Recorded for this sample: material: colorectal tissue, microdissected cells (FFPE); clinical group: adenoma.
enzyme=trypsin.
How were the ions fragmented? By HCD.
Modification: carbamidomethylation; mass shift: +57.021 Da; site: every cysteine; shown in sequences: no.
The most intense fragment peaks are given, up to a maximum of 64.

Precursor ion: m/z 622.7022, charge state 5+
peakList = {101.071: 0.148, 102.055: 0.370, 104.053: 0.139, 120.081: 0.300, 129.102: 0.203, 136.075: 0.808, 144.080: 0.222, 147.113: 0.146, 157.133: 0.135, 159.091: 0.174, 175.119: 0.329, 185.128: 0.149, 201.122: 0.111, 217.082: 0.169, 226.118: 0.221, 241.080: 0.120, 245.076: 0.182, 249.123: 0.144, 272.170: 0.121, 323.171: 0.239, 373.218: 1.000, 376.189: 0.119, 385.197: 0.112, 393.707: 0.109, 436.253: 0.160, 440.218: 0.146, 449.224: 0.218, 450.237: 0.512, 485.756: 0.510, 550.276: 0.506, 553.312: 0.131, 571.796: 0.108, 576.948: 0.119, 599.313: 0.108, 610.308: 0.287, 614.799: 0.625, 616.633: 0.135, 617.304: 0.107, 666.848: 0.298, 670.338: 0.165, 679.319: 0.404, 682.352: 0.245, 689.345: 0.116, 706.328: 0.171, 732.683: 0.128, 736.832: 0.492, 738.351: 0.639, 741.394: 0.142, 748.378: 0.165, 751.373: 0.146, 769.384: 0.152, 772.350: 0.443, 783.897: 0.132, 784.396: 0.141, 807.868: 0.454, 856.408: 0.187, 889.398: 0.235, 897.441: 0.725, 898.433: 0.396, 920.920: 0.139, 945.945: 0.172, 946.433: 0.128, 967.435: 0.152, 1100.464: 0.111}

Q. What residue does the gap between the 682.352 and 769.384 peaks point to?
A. Observed difference: 87.032. Matching residue: serine (S). Residue mass: 87.032.

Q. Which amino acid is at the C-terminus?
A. Arginine [R].

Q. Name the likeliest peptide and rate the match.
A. IRGPEESQPPQLYAADEEEAPGTRDPTR
Confidence: high

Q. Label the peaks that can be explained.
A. 101.07 [imm. Q] | 102.06 [imm. E] | 136.08 [imm. Y] | 175.12 [y1] | 217.08 [internal ES] | 226.12 [internal QP] | 245.08 [internal DE] | 323.17 [internal QPP] | 373.22 [y3] | 376.19 [b7-H2O^2] | 385.20 [b7^2] | 436.25 [internal PPQL] | 440.22 [b8-H2O^2] | 449.22 [b8^2] | 450.24 [y8^2] | 485.76 [y9^2] | 550.28 [y10^2] | 553.31 [b5] | 610.31 [b11^2] | 614.80 [y11^2] | 666.85 [b12^2] | 679.32 [y12^2] | 682.35 [b6] | 736.83 [y13^2] | 738.35 [y20^3] | 748.38 [b13^2] | 751.37 [b7-H2O] | 769.38 [b7] | 772.35 [y14^2] | 783.90 [b14^2] | 784.40 [b14^2+i] | 807.87 [y15^2] | 889.40 [y16^2] | 897.44 [b8] | 945.95 [y17^2]

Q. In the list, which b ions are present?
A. b5, b6, b7, b8, b11, b12, b13 and b14.